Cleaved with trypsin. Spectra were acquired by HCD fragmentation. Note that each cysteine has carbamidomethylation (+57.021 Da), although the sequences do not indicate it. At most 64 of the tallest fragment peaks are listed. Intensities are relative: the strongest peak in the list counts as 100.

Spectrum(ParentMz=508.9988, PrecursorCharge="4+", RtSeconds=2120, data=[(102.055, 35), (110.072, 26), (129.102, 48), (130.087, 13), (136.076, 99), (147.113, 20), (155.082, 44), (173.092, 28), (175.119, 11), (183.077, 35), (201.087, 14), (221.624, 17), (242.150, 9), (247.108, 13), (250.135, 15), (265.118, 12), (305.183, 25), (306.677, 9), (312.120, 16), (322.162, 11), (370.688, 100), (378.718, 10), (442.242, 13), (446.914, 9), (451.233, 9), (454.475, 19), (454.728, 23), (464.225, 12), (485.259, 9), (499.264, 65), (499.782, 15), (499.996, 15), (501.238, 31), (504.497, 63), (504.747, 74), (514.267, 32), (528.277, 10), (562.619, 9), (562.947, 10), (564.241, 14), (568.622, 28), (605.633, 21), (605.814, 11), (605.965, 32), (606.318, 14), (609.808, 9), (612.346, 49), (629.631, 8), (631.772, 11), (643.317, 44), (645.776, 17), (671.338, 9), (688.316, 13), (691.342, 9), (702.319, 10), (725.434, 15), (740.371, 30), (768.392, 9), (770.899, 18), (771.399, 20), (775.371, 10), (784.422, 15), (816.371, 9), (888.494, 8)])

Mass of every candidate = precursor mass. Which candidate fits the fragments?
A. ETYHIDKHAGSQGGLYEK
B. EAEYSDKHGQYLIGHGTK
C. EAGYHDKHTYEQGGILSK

It's B: EAEYSDKHGQYLIGHGTK.

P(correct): 0.99
Ion assignments:
147.113 y1
305.183 y3
442.242 y4
221.624 y4^2
499.264 y5
250.135 y5^2
612.346 y6
306.677 y6^2
725.434 y7
888.494 y8
605.814 y11^2
446.914 y12^3
485.259 y13^3
770.899 y14^2
514.267 y14^3
568.622 y15^3
201.087 b2
629.631 b17^3
129.102 y1-18
130.087 y1-17
183.077 b2-18
312.120 b3-18
564.241 b10-18^2
645.776 b11-18^2
702.319 b12-18^2
102.055 a1
173.092 a2
504.497 prec-18^4
504.747 prec-17^4
110.072 immonium H
136.076 immonium Y
606.318 y11^2 13C
771.399 y14^2 13C